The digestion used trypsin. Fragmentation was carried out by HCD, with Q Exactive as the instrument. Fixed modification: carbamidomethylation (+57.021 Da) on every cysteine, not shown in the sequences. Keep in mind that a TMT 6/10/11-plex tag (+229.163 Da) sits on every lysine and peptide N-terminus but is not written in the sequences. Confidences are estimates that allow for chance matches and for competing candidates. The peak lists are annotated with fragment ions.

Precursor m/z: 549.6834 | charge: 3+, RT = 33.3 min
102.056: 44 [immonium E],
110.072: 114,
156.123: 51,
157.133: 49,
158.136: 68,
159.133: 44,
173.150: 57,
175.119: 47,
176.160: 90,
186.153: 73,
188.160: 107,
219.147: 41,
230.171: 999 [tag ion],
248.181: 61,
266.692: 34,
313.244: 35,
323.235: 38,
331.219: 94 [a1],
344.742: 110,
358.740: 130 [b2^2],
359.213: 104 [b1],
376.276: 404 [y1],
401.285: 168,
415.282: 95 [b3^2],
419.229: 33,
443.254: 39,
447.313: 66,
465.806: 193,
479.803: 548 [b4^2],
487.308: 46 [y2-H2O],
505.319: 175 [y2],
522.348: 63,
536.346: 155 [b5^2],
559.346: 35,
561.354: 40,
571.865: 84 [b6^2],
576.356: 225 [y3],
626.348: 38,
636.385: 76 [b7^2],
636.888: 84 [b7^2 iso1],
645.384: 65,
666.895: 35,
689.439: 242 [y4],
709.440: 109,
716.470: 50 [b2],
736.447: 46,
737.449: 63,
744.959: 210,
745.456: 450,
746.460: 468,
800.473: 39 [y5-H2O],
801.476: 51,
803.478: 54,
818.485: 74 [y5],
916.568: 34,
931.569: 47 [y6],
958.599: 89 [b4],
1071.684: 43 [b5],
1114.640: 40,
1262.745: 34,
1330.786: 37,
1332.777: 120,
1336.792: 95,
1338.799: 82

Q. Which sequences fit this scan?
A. EKLELAEK [0.99]

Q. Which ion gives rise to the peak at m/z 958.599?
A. m/z 958.599, ion b4, the first 4 residues (EKLE), charge 1+.